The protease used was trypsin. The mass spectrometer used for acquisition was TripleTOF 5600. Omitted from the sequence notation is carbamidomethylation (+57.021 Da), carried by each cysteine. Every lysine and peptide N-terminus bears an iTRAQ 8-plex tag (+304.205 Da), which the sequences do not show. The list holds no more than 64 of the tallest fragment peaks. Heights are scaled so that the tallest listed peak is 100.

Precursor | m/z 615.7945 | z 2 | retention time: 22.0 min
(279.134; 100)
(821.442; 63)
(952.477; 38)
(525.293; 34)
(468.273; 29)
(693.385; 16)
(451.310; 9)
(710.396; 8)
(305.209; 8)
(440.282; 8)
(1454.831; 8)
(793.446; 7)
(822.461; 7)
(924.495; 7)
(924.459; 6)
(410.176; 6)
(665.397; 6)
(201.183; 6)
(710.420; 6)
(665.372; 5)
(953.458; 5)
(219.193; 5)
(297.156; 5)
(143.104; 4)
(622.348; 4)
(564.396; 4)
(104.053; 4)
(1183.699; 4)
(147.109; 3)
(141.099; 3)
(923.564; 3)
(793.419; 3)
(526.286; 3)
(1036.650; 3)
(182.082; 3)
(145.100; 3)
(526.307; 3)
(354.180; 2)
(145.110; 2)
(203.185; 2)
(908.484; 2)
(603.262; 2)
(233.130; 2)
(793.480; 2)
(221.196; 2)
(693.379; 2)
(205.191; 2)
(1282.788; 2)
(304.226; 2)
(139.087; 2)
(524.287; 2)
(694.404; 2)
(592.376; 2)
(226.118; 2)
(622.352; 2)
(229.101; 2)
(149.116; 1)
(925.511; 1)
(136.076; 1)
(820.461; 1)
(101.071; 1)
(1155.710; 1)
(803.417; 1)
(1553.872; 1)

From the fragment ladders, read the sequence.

The precursor appears at m/z 615.7945 with charge 2+; its neutral mass is 1229.574 Da.

y ions read from the C-terminal end; the starting point is water plus a proton (19.018):
y1 182.082: +163.064 = Y
y2 279.134: +97.052 = P
y3 410.176: +131.042 = M
Gap from the last y ion to MH+: 820.41 = an unread stretch

Reading the b ions from the N-terminus, with a proton (1.007) as the start:
b1 468.273: +467.266 = Y with the terminal +304.21
b2 525.293: +57.020 = G
b3 622.348: +97.055 = P
b4 693.385: +71.037 = A
b5 821.442: +128.057 = Q
b6 952.477: +131.035 = M
Final b -> MH+ less water: 260.09 = possibly E + M

We match the spectrum to YGPAQMPY, calculated mass 1229.606 Da.

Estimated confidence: 99%
Fragment assignments: 182.082: y1+, 279.134: y2+, 410.176: y3+, 468.273: b1+, 525.293: b2+, 622.348: b3+, 693.385: b4+, 821.442: b5+, 952.477: b6+, 803.417: b5-H2O+, 440.282: a1+, 665.397: a4+, 793.446: a5+, 924.495: a6+, 226.118: internal-GPA, 229.101: internal-MP, 297.156: internal-PAQ, 354.180: internal-GPAQ, 101.071: Imm-Q, 104.053: Imm-M, 136.076: Imm-Y, 305.209: intact tag, 925.511: a6+ isotope